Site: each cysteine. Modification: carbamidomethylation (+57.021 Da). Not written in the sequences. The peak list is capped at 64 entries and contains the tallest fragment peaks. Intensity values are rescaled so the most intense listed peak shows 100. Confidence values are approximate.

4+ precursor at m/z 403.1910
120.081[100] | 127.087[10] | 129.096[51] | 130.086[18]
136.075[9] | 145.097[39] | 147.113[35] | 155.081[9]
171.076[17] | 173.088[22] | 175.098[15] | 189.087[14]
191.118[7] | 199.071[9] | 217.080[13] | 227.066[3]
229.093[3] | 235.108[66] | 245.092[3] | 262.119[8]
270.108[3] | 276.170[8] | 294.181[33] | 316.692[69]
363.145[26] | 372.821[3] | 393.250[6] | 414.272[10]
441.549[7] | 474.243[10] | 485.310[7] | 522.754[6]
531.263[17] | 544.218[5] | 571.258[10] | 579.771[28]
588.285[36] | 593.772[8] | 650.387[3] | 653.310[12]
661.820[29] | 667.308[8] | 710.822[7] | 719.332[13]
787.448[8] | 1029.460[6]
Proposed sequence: ATDFNNCHEKVFK
Estimated confidence: almost certain
Modified residues: only the fixed ones; Elemental formula: C70H104N20O22S; Theoretical neutral mass: 1608.7355 Da; Error: -0.4 ppm; Backbone bonds with an ion: 10 of 12; Protein match: Vitellogenin-A1 (LOC108714181, A0A1L8GLM1); Residues: 182-194; Observed mass: 1608.735 Da
Labelled peaks: 120.081 is immonium F; 316.692 is y5-H2O++; 145.097 is a2; 588.285 is y9++; 147.113 is y1; 294.181 is y2; 661.820 is y10++; 579.771 is y9-NH3++; 130.086 is y1-NH3; 531.263 is y8++; 189.087 is TD-CO internal; 217.080 is TD internal; 719.332 is y11++; 653.310 is y10-NH3++; 474.243 is y7++; 155.081 is b2-H2O; 199.071 is TD-H2O internal; 276.170 is y2-H2O; 262.119 is FN internal; 787.448 is y6; 441.549 is y10+++; 710.822 is y11-NH3++; 522.754 is y8-NH3++; 393.250 is y3; 270.108 is b3-H2O; 650.387 is y5; 229.093 is NN internal

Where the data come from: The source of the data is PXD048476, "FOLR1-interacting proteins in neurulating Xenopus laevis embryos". Taxonomy: Xenopus laevis. The study asks how folate receptor 1 (FOLR1) acts during neural tube formation beyond its role in folate transport. FOLR1 was immunoprecipitated from lysates of neurulating Xenopus laevis embryos, and the co-precipitated proteins were identified by LC-MS/MS. Control immunoprecipitations used anti-GFP antibody or normal rabbit IgG. Proteins were cut into peptides with trypsin. The data come from Q Exactive.